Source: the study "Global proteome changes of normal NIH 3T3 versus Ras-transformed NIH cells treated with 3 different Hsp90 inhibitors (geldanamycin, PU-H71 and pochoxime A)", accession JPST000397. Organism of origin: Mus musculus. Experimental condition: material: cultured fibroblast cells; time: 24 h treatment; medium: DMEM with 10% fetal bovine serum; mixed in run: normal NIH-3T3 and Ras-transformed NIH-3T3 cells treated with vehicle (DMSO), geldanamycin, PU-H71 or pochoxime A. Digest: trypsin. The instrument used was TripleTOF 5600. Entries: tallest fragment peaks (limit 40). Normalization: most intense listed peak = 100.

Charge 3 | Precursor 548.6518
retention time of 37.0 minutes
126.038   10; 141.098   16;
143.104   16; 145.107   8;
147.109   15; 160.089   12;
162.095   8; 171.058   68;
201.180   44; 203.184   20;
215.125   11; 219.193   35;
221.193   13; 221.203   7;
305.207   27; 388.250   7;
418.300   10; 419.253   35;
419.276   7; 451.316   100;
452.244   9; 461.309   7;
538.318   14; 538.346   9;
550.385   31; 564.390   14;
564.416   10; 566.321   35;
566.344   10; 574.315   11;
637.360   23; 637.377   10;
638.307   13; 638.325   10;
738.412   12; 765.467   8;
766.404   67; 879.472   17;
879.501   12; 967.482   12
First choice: [iTRAQ8plex]-M[Oxidation]ADLSELLK[iTRAQ8plex] - 0.95
Modifications: an iTRAQ 8-plex tag on the N-terminus, oxidation on M1 and an iTRAQ 8-plex tag on K9; Formula: C58[13C]14H126N16[15N]2O22S; Monoisotopic mass: 1642.9425 Da; Matched intensity: 18%; Backbone bonds with an ion: 4 of 8; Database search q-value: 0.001; Species: Mus musculus; Observed mass: 1642.934 Da
Fragment assignments: y1 451.316, b1 452.244, b3 638.307, b6 967.482, b3-CH4SO 574.315